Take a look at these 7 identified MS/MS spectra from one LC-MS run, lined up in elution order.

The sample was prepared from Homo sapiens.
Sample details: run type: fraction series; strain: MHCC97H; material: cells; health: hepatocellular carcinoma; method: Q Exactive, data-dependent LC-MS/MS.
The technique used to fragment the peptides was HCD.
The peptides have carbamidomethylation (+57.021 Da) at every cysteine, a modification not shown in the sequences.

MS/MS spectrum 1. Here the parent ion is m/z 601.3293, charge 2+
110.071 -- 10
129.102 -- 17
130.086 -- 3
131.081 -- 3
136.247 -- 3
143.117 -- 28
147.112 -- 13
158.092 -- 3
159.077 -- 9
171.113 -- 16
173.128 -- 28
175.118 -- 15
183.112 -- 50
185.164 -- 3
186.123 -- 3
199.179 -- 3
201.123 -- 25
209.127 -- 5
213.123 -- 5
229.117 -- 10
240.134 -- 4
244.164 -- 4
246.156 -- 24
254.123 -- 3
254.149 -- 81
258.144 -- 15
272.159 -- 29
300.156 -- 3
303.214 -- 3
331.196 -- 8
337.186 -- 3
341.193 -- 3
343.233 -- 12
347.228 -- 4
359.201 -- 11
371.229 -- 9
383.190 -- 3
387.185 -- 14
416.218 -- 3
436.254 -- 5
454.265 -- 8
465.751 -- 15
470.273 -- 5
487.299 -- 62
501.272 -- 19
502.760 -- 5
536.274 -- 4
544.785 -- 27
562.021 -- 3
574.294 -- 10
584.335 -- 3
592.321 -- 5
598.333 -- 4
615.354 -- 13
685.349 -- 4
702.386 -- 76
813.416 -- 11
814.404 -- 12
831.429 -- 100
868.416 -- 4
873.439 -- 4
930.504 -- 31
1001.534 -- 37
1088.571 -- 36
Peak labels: 129.102: y1-H2O | 130.086: y1-NH3 | 131.081: internal SA-CO | 143.117: internal AV-CO | 147.112: y1 | 159.077: internal SA | 171.113: internal AV | 173.128: a2 | 183.112: b2-H2O | 201.123: b2 | 229.117: internal VE | 240.134: internal SAV-H2O | 244.164: a3 | 254.149: b3-H2O | 258.144: internal SAV | 272.159: b3 | 300.156: internal AVE | 303.214: y2 | 341.193: internal PSR | 343.233: a4 | 371.229: b4 | 387.185: internal SAVE | 416.218: y7++ | 465.751: y8++ | 470.273: y4-NH3 | 487.299: y4 | 501.272: y9++ | 536.274: y10-NH3++ | 544.785: y10++ | 592.321: parent-H2O++ | 598.333: y5-NH3 | 615.354: y5 | 702.386: y6 | 813.416: y7-H2O | 814.404: y7-NH3 | 831.429: y7 | 930.504: y8 | 1001.534: y9 | 1088.571: y10
Peptide: ISAVESQPSRK
Reliability: 0.99
Lower-ranked matches: none in contention
Molecular formula: C50H88N16O18; Explained intensity: 84%; Protein: Protein PRRC2C (PRRC2C, Q9Y520); Taxon: Homo sapiens; Measured neutral mass: 1200.644 Da

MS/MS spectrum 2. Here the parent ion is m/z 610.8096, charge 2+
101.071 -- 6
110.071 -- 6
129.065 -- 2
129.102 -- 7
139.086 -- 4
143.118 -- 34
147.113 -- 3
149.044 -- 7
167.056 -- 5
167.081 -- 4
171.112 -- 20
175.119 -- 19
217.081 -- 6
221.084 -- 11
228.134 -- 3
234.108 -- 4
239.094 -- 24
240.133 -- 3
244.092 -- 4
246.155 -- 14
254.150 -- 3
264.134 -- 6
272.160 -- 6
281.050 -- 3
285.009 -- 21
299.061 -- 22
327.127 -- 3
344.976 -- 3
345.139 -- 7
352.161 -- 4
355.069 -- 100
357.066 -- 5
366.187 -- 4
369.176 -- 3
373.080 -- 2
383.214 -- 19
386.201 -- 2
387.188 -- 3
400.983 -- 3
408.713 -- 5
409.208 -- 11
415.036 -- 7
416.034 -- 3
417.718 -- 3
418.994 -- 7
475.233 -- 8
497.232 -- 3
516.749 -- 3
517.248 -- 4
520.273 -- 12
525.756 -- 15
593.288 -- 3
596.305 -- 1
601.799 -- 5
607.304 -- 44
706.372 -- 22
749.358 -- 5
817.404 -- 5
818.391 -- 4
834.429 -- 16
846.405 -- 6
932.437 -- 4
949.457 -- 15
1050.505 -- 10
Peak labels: 101.071: immonium Q | 110.071: immonium H | 143.118: a2 | 171.112: b2 | 175.119: y1 | 217.081: internal TD | 228.134: internal QV | 244.092: internal DQ | 246.155: y2 | 254.150: b3-H2O | 272.160: b3 | 327.127: internal TDQ-H2O | 345.139: internal TDQ | 366.187: y3-NH3 | 369.176: b4-H2O | 383.214: y3 | 387.188: b4 | 408.713: y7-H2O++ | 409.208: y7-NH3++ | 417.718: y7++ | 475.233: y8++ | 497.232: b5-H2O | 516.749: y9-H2O++ | 517.248: y9-NH3++ | 520.273: y4 | 525.756: y9++ | 596.305: b6-H2O | 601.799: parent-H2O++ | 607.304: y5 | 706.372: y6 | 817.404: y7-NH3 | 834.429: y7 | 932.437: y8-NH3 | 949.457: y8 | 1050.505: y9
Peptide: GLTDQVSHHAR
Reliability: 0.99
Lower-ranked matches: none in contention
Molecular formula: C50H81N19O17; Explained intensity: 55%; Protein: Atlastin-2 (ATL2, Q8NHH9); Taxon: Homo sapiens; Measured neutral mass: 1219.605 Da

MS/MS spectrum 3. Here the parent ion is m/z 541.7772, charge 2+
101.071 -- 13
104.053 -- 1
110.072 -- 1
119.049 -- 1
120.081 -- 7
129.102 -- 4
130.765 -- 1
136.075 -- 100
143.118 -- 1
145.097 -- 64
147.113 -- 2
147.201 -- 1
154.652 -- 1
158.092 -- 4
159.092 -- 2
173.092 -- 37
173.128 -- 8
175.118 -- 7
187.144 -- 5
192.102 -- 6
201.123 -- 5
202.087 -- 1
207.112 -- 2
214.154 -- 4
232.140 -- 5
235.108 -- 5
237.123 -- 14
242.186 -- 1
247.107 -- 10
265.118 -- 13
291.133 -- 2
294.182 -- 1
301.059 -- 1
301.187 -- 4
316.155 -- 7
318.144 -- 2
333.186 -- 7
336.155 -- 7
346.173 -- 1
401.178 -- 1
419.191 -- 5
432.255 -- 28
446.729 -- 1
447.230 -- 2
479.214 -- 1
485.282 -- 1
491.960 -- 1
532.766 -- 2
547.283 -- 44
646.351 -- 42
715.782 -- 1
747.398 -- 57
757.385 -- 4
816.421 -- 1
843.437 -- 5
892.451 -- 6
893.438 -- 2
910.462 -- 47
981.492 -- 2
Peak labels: 136.075: immonium Y | 145.097: a2 | 158.092: y1-NH3 | 173.092: b2 | 173.128: internal TV-CO | 175.118: y1 | 201.123: internal TV | 207.112: internal AY-CO | 232.140: y2 | 235.108: internal AY | 237.123: internal YT-CO | 247.107: internal YT-H2O | 265.118: internal YT | 318.144: b3-H2O | 333.186: y3 | 336.155: b3 | 419.191: b4-H2O | 432.255: y4 | 446.729: y8-H2O++ | 479.214: internal YTVD | 532.766: parent-H2O++ | 547.283: y5 | 646.351: y6 | 747.398: y7 | 892.451: y8-H2O | 893.438: y8-NH3 | 910.462: y8 | 981.492: y9
Peptide: TAYTVDVTGR
Reliability: 0.99
Lower-ranked matches: none in contention
Molecular formula: C46H75N13O17; Explained intensity: 86%; Protein: Neuroblast differentiation-associated protein AHNAK (AHNAK, Q09666); Taxon: Homo sapiens; Measured neutral mass: 1081.540 Da

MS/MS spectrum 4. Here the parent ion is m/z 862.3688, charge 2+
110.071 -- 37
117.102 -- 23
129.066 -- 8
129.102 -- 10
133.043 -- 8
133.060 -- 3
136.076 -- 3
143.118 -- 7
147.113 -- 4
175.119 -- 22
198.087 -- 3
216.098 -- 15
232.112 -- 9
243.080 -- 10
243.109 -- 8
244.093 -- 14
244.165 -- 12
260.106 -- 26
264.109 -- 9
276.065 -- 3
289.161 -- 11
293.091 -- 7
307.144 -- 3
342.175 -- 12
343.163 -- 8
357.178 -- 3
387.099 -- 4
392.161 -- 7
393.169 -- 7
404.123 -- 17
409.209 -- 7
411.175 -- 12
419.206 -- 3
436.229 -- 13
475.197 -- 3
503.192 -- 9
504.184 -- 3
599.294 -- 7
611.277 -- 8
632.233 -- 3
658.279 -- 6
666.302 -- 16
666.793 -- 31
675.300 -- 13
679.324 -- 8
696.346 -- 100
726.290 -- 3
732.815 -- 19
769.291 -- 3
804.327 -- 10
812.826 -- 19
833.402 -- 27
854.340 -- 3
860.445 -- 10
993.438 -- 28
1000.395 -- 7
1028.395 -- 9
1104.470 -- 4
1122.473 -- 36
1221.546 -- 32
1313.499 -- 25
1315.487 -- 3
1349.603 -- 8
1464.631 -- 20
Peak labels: 110.071: immonium H | 133.043: immonium C(cam) | 136.076: immonium Y | 175.119: y1 | 216.098: internal N[Deamidated]Q-CO | 232.112: a2 | 244.093: internal N[Deamidated]Q | 260.106: b2 | 276.065: internal CN[Deamidated] | 289.161: y2 | 343.163: internal N[Deamidated]QV | 357.178: internal QVE | 404.123: internal CN[Deamidated]Q | 419.206: y3-NH3 | 436.229: y3 | 475.197: a4 | 503.192: b4 | 599.294: y4 | 611.277: y9++ | 666.302: y10-H2O++ | 666.793: y10-NH3++ | 675.300: y10++ | 679.324: y5-NH3 | 696.346: y5 | 732.815: y11++ | 804.327: y12-NH3++ | 812.826: y12++ | 833.402: y6 | 993.438: y7 | 1000.395: a8 | 1028.395: b8 | 1104.470: y8-H2O | 1122.473: y8 | 1221.546: y9 | 1349.603: y10 | 1464.631: y11
Peptide: VCN[Deamidated]QVECHPYFNR
Reliability: 0.99
Lower-ranked matches: none in contention
Molecular formula: C73H106N22O23S2; Explained intensity: 74%; Protein: Aldo-keto reductase family 1 member C3 (AKR1C3, P42330); Taxon: Homo sapiens; Measured neutral mass: 1722.723 Da

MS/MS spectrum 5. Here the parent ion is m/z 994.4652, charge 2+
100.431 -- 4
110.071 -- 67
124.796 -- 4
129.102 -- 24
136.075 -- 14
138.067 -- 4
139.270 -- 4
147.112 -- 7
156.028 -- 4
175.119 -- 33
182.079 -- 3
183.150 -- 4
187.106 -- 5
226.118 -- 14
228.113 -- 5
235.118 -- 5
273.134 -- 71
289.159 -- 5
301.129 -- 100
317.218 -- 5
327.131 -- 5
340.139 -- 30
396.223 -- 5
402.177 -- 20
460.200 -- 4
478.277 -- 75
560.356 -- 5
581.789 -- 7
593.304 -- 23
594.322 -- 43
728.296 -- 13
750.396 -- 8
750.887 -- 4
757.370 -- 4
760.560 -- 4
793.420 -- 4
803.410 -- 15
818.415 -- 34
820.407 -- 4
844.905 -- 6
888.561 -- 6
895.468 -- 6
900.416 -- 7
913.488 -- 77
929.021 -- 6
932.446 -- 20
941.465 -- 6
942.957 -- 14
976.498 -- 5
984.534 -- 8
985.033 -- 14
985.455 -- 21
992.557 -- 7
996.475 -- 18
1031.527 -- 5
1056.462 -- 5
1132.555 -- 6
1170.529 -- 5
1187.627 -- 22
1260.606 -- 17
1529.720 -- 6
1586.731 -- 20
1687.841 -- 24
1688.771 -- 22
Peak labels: 110.071: immonium H | 136.075: immonium Y | 175.119: y1 | 226.118: internal PQ | 273.134: a2 | 301.129: b2 | 327.131: internal GPGD | 402.177: b3 | 478.277: y4 | 593.304: y5 | 728.296: b7 | 818.415: y7 | 932.446: y8 | 985.455: parent-H2O++ | 1031.527: y9 | 1056.462: b10 | 1132.555: y10 | 1170.529: b11 | 1529.720: y14 | 1586.731: y15
Peptide: HYTGPGDQTVNPQN[Deamidated]GFVR
Reliability: 0.99
Lower-ranked matches: none in contention
Molecular formula: C86H126N26O29; Explained intensity: 54%; Protein: Probable ATP-dependent RNA helicase DDX20 (DDX20, Q9UHI6); Taxon: Homo sapiens; Measured neutral mass: 1986.916 Da

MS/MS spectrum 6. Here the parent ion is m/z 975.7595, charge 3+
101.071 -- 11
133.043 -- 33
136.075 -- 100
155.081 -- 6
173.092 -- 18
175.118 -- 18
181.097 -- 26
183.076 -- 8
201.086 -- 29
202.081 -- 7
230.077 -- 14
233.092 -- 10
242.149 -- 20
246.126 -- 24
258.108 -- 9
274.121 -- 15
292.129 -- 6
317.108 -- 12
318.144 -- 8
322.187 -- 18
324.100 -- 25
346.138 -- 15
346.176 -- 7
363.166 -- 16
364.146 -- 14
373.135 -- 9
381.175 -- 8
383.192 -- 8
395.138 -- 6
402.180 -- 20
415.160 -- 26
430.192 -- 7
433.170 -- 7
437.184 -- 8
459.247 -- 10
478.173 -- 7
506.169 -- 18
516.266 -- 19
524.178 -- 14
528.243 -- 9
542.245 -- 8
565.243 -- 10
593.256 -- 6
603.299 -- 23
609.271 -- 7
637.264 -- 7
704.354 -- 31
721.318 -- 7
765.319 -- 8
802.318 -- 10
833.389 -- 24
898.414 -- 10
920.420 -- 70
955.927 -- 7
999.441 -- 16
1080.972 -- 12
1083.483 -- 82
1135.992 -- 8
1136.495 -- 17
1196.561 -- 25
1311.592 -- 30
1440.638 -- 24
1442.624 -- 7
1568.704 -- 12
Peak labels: 101.071: immonium Q | 133.043: immonium C(cam) | 136.075: immonium Y | 173.092: a2 | 175.118: y1 | 183.076: b2-H2O | 201.086: b2 | 202.081: internal N[Deamidated]N-CO | 230.077: internal N[Deamidated]N | 242.149: internal LQ | 246.126: internal CL-CO | 258.108: internal QE | 274.121: internal CL | 292.129: internal QY | 317.108: internal SN[Deamidated]N | 322.187: y2 | 324.100: internal YC | 346.138: b3-H2O | 364.146: b3 | 373.135: internal QED | 395.138: internal AYC | 402.180: internal CLQ | 430.192: internal SN[Deamidated]NL | 437.184: internal YCL | 459.247: y3 | 506.169: b4-H2O | 516.266: y4 | 524.178: b4 | 542.245: y9++ | 565.243: internal YCLQ | 603.299: y5 | 609.271: a5 | 637.264: b5 | 704.354: y6 | 765.319: b6 | 833.389: y7 | 898.414: y15++ | 920.420: y8 | 955.927: y16++ | 999.441: y17++ | 1080.972: y18++ | 1083.483: y9 | 1135.992: y19-H2O++ | 1136.495: y19-NH3++ | 1196.561: y10 | 1311.592: y11 | 1440.638: y12 | 1568.704: y13
Peptide: EAYCLQYSN[Deamidated]NLQEDIYSETSGHFR
Reliability: 0.90
Lower-ranked matches: EAYCLQYSNN[Deamidated]LQEDIYSETSGHFR, 0.05
These differ only in where the modification sits.
Molecular formula: C126H181N33O46S; Explained intensity: 85%; Protein: Annexin A10 (ANXA10, Q9UJ72); Taxon: Homo sapiens; Measured neutral mass: 2924.257 Da

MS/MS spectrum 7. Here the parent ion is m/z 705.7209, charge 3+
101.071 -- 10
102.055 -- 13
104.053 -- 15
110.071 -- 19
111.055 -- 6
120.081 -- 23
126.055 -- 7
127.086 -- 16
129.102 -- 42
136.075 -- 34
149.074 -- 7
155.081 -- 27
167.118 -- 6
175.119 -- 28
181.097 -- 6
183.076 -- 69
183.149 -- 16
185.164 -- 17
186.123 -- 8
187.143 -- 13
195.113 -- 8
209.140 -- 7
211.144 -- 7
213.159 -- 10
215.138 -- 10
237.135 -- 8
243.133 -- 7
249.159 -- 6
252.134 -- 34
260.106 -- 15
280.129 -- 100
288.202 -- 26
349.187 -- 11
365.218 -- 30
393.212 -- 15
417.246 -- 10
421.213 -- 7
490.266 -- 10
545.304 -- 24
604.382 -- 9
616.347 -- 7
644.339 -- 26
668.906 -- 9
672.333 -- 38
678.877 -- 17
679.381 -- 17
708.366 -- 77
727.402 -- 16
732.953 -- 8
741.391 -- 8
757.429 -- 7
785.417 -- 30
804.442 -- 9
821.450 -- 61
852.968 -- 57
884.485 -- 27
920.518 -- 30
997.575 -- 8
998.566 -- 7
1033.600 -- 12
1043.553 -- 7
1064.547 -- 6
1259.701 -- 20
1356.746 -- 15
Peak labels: 101.071: immonium Q | 102.055: immonium E | 127.086: internal GP-CO | 136.075: immonium Y | 155.081: internal GP | 167.118: internal PP-CO | 175.119: y1 | 183.076: b2-H2O | 183.149: internal PL-CO | 185.164: internal IV-CO | 195.113: internal PP | 211.144: internal PL | 213.159: internal IV | 215.138: internal EI-CO | 243.133: internal EI | 252.134: internal PPG | 280.129: b3-H2O | 288.202: y2 | 349.187: internal PPGP | 365.218: internal GPLP | 393.212: b4-H2O | 417.246: y3 | 490.266: b5-H2O | 545.304: y4 | 644.339: b7-H2O | 678.877: y11++ | 679.381: y11++ iso1 | 708.366: y5 | 727.402: y12++ | 741.391: b8-H2O | 804.442: y14++ | 821.450: y6 | 852.968: y15++ | 920.518: y7 | 1033.600: y8 | 1064.547: b11-H2O | 1259.701: y10 | 1356.746: y11
Peptide: [Acetyl]-TGPLPPGPPPEIVIYQELR
Reliability: 0.99
Lower-ranked matches: none in contention
Molecular formula: C99H155N23O28; Explained intensity: 72%; Protein: Prostaglandin reductase 1 (PTGR1, Q14914); Taxon: Homo sapiens; Measured neutral mass: 2114.141 Da